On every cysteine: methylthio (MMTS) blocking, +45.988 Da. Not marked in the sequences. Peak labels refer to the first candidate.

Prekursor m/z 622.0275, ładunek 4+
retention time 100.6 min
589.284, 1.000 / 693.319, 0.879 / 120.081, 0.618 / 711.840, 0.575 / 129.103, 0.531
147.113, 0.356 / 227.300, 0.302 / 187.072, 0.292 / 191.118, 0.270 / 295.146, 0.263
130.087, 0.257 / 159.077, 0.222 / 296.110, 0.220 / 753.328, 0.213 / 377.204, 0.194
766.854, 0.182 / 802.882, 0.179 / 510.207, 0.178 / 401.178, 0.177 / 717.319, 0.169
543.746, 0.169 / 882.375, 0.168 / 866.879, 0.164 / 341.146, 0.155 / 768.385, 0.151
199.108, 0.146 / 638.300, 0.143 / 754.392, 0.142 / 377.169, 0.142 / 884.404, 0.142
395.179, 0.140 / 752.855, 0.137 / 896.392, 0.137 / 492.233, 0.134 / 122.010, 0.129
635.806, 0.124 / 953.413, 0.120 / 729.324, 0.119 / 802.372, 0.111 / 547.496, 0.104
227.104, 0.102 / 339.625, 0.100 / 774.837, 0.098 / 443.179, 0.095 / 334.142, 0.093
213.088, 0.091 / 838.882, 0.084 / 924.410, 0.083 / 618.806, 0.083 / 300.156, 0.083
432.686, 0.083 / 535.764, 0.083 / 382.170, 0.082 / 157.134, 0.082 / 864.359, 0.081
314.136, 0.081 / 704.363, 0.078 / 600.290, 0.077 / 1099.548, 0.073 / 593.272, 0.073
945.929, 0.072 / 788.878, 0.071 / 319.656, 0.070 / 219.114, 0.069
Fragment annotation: 147.113 -> y1; 296.110 -> y2; 395.179 -> y3; 510.207 -> y4; 638.300 -> y5; 319.656 -> y5^2+; 753.328 -> y6; 377.169 -> y6^2+; 882.375 -> y7; 953.413 -> y8; 729.324 -> y19^3+; 593.272 -> y21^4+; 187.072 -> b2; 300.156 -> b3; 129.103 -> y1-H2O; 130.087 -> y1-NH3; 864.359 -> y7-H2O; 432.686 -> y7-H2O^2+; 838.882 -> y15-H2O^2+; 159.077 -> a2; 334.142 -> int ADF; 120.081 -> F immonium
Best match: DAIPENLPPLTADFAEDKDVCK, carrying a calcium ion in place of two protons (+37.947 Da) at an undetermined site
Confidence in the match: tentative, 40%
Precursor neutral mass: 2484.081 Da

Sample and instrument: The sample comes from Arabidopsis thaliana. Conditions of this sample: strain: Col-0; material: seedlings, 7-day-old; extract: streptavidin pull-down of biotinylated proteins, on-bead trypsin digest. Digestion enzyme: trypsin. Instrument = Orbitrap Exploris 480; fragmentation = HCD.